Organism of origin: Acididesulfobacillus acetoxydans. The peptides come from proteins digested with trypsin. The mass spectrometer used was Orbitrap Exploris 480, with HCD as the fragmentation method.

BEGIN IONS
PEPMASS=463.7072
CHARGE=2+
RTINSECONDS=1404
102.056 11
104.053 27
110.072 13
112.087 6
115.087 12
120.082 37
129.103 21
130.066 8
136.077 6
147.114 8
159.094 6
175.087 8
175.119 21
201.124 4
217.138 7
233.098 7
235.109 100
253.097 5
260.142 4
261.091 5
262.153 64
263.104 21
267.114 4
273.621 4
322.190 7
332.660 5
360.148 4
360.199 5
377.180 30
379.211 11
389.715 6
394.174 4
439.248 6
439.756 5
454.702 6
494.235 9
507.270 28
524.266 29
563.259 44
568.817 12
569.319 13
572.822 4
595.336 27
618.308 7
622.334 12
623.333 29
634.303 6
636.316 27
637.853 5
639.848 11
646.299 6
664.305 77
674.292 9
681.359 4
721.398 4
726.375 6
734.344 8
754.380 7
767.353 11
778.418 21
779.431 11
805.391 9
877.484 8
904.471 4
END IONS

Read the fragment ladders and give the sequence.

Precursor m/z 463.7072, charge 2+, neutral mass 925.400 Da.

The y ladder begins at 19.018 (water plus a proton) and is read from the C-terminus:
y1 175.119: +156.101 = R
y2 262.153: +87.034 = S
y3 377.180: +115.027 = D
y4 563.259: +186.079 = W
y5 664.305: +101.046 = T
Subtracting the last y ion from MH+: 262.10 = tentatively D + F, order unknown

Result: <gap 262.10>TWDSR, incomplete where a mass is shown.

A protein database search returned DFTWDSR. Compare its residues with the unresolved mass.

- DF: calculated 262.095, observed 262.10
Whole peptide: calculated 925.393 Da, measured 925.400.

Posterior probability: 99%
Explained peaks:
112.087	imm(R-NH3)
120.082	imm(F)
159.094	imm(W)
175.119	y1
235.109	a2
262.153	y2
263.104	b2
273.621	y4-NH3 2+
332.660	y5 2+
360.148	y3-NH3
377.180	y3
454.702	p-H2O 2+
563.259	y4
646.299	y5-H2O
664.305	y5
Another precursor seems to contribute: RFYGVMEGQFR (3+), giving y2 322.190, y4 507.270, b4 524.266, b5 623.333, y5 636.316, b6 754.380, y6 767.353